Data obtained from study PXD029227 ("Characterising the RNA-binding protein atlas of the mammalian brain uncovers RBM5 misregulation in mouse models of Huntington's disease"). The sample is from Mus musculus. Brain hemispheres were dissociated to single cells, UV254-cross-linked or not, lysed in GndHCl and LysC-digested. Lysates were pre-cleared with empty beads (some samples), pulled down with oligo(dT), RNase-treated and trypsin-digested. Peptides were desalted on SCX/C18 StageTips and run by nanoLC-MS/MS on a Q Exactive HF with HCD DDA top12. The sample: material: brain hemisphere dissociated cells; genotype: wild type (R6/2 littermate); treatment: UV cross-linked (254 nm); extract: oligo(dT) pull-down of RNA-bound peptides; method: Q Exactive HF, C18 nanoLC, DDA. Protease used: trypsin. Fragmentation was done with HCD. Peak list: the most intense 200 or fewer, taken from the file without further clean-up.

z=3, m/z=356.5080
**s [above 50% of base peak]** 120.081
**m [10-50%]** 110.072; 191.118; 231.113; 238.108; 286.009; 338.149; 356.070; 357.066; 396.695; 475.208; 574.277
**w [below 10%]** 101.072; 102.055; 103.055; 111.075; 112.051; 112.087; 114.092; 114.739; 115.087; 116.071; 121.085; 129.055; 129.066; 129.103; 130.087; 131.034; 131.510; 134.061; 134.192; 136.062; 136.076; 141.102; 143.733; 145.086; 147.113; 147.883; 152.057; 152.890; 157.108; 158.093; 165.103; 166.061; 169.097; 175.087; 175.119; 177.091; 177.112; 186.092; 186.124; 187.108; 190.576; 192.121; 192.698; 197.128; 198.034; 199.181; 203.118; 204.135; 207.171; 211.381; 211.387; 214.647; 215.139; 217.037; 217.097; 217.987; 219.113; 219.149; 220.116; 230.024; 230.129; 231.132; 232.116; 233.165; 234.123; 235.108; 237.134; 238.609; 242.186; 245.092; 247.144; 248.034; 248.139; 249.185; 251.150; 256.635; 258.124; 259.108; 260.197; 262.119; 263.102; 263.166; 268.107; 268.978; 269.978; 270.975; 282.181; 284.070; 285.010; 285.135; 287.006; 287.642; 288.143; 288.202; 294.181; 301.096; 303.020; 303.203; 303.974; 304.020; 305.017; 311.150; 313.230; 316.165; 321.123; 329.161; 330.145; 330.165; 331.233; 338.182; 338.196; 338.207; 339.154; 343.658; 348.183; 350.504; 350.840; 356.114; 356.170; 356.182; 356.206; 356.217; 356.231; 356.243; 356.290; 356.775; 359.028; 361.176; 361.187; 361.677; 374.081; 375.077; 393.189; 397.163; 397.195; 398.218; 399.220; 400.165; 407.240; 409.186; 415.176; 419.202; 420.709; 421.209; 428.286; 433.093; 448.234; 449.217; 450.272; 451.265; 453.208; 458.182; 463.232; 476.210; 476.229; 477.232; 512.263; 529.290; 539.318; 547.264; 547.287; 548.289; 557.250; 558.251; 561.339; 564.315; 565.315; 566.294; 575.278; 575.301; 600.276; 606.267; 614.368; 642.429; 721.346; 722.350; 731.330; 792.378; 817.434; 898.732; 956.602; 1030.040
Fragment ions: y1 +R 175.119 | y2 +M(diox) 338.149 | y3 +H 475.208 | y3++ 238.108 | y4 +V 574.277 | y4++ 287.642 | y5 +F 721.346 | y5++ 361.176 | y6 +A 792.378 | y6++ 396.695 | y1-H2O 157.108 | y1-NH3 158.093 | y2-NH3 321.123 | y3-NH3 458.182 | y4-NH3 557.250 | b2-H2O 258.124 | b2-NH3 259.108 | b3-H2O 329.161 | b3-NH3 330.145 | b4-H2O 476.229 | b5-H2O 575.301 | a1 101.072 | a2 248.139 | p-H2O+++ 350.504 | int. FA-CO 191.118 | int. FA 219.113 | int. FV-CO 219.149 | int. VH 237.134 | int. FV 247.144 | int. HM(diox) 301.096 | int. VHM(diox) 400.165 | imm(H) 110.072 | imm(R-NH3) 112.087 | imm(F) 120.081 | imm(H) iso1 111.075 | imm(F) iso1 121.085 | int. FA-CO iso1 192.121 | int. FA iso1 220.116 | y3++ iso1 238.609 | y4++ iso1 288.143 | b3-H2O iso1 330.165 | p-H2O+++ iso1 350.840 | y5++ iso1 361.677 | y6++ iso1 397.195 | y3 iso1 476.210 | b4-H2O iso1 477.232 | y4 iso1 575.278 | y5 iso1 722.350
Best match: QFAFVHM(diox)R
Probability: 0.90
Modified residues: dioxidation on M7
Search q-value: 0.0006
Neutral mass: 1066.502 Da
Order not shown by the fragments: Q1-F2